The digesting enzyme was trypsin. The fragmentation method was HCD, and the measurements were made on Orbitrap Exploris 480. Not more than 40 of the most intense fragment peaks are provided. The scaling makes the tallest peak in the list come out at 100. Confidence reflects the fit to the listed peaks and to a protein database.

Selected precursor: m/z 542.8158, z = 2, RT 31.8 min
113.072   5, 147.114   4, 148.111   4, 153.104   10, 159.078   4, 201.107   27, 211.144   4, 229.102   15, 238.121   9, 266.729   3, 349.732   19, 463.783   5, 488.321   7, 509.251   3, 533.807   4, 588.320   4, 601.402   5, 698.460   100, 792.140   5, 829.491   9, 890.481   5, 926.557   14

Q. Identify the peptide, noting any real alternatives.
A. GTPMPLLSLR (confident)

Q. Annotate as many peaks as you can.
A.
159.078 → b2
201.107 → internal PM-CO
211.144 → internal PL
229.102 → internal PM
238.121 → b3-H2O
349.732 → y6++
463.783 → y8++
488.321 → y4
533.807 → parent-H2O++
601.402 → y5
698.460 → y6
829.491 → y7
926.557 → y8